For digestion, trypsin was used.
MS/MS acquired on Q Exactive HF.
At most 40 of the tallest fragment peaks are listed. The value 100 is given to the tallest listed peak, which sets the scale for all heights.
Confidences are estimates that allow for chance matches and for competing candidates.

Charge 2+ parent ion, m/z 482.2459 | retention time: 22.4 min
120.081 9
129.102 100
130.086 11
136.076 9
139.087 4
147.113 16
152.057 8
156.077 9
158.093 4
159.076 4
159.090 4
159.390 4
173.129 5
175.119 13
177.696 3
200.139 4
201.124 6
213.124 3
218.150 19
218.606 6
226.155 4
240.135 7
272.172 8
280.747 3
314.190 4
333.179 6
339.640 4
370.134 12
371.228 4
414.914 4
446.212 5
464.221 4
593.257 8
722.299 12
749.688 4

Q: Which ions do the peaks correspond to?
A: 129.102 y1-H2O, 218.150 y2, 147.113 y1, 722.299 y6, 130.086 y1-NH3, 593.257 y5, 201.124 y2-NH3, 333.179 y3, 446.212 y4-H2O, 200.139 y2-H2O, 464.221 y4, 371.228 b3

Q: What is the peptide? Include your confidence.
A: LKEEMDAK, probability 99%

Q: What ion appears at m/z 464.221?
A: What appears at m/z 464.221 is y4, namely the last 4 residues (MDAK), charge 1+.

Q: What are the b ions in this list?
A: b3.

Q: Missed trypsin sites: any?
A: 1, C-terminal to K2.